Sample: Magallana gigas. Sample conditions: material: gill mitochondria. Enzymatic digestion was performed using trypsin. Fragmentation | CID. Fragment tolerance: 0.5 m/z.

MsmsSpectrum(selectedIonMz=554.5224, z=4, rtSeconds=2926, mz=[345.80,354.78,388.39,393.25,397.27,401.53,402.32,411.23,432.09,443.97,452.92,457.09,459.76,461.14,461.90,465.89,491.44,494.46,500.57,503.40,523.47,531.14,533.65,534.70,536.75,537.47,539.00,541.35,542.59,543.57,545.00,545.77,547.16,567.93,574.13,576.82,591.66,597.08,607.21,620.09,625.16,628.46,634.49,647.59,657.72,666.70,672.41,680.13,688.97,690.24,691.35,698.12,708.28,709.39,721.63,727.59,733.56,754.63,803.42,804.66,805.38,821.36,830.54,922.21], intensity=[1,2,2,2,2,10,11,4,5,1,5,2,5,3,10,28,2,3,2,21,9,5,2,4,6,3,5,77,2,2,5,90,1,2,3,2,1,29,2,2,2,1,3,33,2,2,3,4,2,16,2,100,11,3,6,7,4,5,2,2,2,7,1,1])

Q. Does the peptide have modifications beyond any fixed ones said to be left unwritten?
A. No, none to report.

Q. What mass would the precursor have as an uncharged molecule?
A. 2214.060 Da, found by subtracting 1.00728 from the m/z and multiplying the difference by 4.

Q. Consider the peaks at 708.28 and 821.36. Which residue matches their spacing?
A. Spacing 113.08 -> leucine or isoleucine (L/I), residue mass 113.08.

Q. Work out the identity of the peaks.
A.
401.53,y(7)++
523.47,y(9)++ +DE
597.08,y(10)++ +F
647.59,y(11)++ +T
698.12,y(12)++ +T
754.63,y(13)++ +I
708.28,b(6)
821.36,b(7) +I
461.90,b(8)++ +T
461.14,b(4)-NH3
690.24,b(6)-H2O
803.42,b(7)-H2O
465.89,y(8)++ or y(12)+++
503.40,b(9)-H2O++ or y(13)+++
691.35,b(6)-H2O isotope
709.39,b(6) isotope

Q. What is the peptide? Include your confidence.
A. QADYETITTFDEPHVHAIK
Confidence: 0.99

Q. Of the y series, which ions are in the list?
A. y7, y9, y10, y11, y12 and y13.

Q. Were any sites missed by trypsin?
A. It has none.